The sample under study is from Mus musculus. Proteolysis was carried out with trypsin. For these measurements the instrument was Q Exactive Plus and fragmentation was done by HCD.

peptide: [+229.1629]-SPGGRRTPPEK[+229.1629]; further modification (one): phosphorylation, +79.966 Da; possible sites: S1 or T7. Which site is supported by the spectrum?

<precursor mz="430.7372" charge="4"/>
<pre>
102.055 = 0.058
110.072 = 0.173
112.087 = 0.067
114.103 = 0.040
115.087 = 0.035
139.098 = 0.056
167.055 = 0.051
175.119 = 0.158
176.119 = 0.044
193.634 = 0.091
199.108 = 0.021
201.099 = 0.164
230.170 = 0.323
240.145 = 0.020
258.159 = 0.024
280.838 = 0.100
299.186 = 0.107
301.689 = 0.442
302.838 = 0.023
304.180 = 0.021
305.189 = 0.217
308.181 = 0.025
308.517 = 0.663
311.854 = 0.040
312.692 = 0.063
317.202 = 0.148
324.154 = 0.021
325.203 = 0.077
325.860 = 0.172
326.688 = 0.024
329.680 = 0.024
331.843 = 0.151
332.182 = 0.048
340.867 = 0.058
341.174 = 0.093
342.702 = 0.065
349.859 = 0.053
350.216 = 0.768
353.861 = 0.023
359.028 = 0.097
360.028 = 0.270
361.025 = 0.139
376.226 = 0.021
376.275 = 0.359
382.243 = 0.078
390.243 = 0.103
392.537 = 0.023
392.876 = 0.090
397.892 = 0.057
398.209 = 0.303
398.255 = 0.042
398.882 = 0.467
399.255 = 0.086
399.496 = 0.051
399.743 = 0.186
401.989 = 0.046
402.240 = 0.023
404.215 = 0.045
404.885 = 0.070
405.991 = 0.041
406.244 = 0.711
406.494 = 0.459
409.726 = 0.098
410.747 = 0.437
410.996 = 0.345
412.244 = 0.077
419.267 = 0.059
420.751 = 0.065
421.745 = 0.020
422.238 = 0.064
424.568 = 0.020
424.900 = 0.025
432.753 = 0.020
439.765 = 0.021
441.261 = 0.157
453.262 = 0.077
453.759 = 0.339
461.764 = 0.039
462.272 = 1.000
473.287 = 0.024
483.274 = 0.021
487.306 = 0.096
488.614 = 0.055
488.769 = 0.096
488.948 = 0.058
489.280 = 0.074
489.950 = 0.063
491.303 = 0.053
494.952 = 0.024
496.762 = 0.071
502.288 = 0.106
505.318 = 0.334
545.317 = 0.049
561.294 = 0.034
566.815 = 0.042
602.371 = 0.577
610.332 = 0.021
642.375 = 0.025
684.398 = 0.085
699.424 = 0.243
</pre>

The ion evidence from b6(3+) at 280.838, b1 at 317.202 and b5 at 684.398 matches a modified T7 and not a modification on S1. The site is T7, that is, [+229.1629]-SPGGRRT[+79.9663]PPEK[+229.1629].

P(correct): 98%
Assignments: 376.28 = y1, 505.32 = y2, 602.37 = y3, 301.69 = y3(2+), 699.42 = y4, 350.22 = y4(2+), 317.20 = b1, 684.40 = b5, 342.70 = b5(2+), 420.75 = b6(2+), 280.84 = b6(3+), 341.17 = b7(3+), 487.31 = y2-18, 453.26 = b3-18, 412.24 = b6-17(2+), 462.27 = b7-98(2+), 406.24 = precursor-98(4+), 324.15 = internal-PPE, 102.06 = imm E, 112.09 = imm R-17, 230.17 = whole tag, 406.49 = precursor-98(4+) iso1